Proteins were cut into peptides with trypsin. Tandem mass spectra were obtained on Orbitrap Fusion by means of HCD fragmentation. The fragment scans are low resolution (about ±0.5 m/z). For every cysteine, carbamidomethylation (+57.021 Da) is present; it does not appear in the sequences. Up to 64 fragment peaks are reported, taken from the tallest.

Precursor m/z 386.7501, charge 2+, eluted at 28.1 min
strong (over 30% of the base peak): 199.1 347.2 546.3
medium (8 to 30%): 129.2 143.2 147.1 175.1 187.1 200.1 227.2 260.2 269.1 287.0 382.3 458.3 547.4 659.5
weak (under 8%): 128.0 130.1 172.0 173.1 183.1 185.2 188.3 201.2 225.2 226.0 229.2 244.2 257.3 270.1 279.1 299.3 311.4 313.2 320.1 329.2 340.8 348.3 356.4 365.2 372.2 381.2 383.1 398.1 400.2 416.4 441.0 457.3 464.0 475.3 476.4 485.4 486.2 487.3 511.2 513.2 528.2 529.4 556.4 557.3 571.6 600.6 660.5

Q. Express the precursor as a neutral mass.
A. Applying (m/z − 1.00728) × 2 yields 771.486 Da.

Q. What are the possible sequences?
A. LLAQSLK [99%]

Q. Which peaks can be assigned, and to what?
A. 129.2 is y1-H2O | 147.1 is y1 | 199.1 is a2 | 227.2 is b2 | 260.2 is y2 | 329.2 is y3-H2O | 347.2 is y3 | 457.3 is y4-H2O | 458.3 is y4-NH3 | 475.3 is y4 | 546.3 is y5 | 547.4 is y5 isotope | 659.5 is y6 | 660.5 is y6 isotope

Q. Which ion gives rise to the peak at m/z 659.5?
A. You are looking at y6 at m/z 659.5, which corresponds to the last 6 residues (LAQSLK), charge 1+.

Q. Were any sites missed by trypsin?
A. None.

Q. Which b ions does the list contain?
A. b2.